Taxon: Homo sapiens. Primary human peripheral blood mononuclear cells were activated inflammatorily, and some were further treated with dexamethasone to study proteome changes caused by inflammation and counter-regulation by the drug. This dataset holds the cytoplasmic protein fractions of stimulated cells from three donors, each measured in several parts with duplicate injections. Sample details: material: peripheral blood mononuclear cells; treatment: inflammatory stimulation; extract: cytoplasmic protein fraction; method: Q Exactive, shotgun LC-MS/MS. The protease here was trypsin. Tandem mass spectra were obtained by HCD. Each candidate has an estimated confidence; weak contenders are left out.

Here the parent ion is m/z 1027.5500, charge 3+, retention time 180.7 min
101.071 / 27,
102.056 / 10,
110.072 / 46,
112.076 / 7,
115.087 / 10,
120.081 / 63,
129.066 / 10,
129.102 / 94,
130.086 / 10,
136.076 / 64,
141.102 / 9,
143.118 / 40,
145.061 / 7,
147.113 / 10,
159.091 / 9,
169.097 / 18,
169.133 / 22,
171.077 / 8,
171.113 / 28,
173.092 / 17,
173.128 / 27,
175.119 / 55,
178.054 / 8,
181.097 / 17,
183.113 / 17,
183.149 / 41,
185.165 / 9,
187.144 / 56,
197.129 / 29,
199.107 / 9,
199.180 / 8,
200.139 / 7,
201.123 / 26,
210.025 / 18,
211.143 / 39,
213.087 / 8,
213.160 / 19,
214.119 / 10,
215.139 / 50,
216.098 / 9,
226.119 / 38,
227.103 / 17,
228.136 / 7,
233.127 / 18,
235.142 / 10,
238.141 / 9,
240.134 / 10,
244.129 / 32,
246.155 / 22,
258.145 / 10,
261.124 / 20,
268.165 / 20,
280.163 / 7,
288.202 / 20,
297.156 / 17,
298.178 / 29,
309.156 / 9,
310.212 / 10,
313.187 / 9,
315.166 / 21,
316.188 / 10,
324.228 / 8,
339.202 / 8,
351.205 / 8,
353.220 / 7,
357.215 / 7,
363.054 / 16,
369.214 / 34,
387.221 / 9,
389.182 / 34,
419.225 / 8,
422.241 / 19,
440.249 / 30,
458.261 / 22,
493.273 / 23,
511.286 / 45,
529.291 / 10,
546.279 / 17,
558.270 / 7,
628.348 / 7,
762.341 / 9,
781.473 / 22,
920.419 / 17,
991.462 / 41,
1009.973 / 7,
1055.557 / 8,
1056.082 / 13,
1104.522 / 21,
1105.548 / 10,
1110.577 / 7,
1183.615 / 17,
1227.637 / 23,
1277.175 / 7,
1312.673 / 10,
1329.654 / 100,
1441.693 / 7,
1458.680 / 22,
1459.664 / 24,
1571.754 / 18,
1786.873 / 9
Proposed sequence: TLTAAAVSGAQPILSKLEPQIASASEYAHR (0.99)
Mods: none | Error: -0.7 ppm | Intensity explained: 49% | Cleavages seen: 17 of 29 | Source protein: Perilipin-3 (PLIN3, O60664) | Order taken from the database: T1-L2, V7-S8, G9-Q11, P12-L14, S15-K16, P19-Q20, S23-A24, S25-E26, Y27-H29
Fragment matches:
101.07	immonium Q
102.06	immonium E
110.07	immonium H
136.08	immonium Y
175.12	y1
187.14	a2
197.13	b2-H2O
214.12	int. AAA
215.14	b2
216.10	int. SGA
226.12	int. TAA-H2O
240.13	int. AVS-H2O
244.13	int. TAA
258.15	int. AVS
297.16	int. AQP
298.18	b3-H2O
313.19	int. QIA
315.17	int. TAAA
316.19	b3
324.23	int. PIL
339.20	int. QPI
369.21	b4-H2O
387.22	b4
440.25	b5-H2O
458.26	b5
511.29	b6-H2O
529.29	b6
546.28	y4
762.34	y6
920.42	y8
991.46	y9
1055.56	y19^2
1104.52	y10
1110.58	y20-H2O^2
1183.62	y22^2
1329.65	y12
1441.69	y13-NH3
1458.68	y13
1571.75	y14
1786.87	y16